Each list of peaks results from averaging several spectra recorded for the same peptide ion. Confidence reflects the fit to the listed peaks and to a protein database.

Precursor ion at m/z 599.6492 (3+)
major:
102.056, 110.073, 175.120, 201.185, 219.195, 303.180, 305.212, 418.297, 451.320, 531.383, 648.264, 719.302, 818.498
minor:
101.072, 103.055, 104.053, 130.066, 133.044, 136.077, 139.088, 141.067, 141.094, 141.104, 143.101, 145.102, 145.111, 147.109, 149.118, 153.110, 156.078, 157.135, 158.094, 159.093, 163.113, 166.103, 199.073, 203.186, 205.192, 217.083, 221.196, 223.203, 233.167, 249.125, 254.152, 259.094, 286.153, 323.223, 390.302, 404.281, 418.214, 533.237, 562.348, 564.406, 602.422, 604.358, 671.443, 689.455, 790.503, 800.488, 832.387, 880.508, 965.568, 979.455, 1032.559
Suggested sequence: [iTRAQ8plex]-IIASEFLADDDQR
Assignment confidence: secure
Modifications: an iTRAQ 8-plex tag on the N-terminus
Share of listed intensity explained: 56%
Cleavages seen: 11 of 12
Peak assignments: y2 at 303.180, b1 at 418.297, y6 at 719.302, E immonium at 102.056, b5 at 818.498, b2 at 531.383, intact tag at 305.212, y1 at 175.120, y5 at 648.264, b3 at 602.422, y7 at 832.387, y4 at 533.237, b4-18 at 671.443, b6 at 965.568, y2-17 at 286.153, b4 at 689.455, internal SE-18 at 199.073, a1 at 390.302, b5-18 at 800.488, y8 at 979.455, internal SE at 217.083, Q immonium at 101.072, y1-17 at 158.094, a5 at 790.503

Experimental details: Sample source (organism): Escherichia coli. The method of fragmentation was HCD.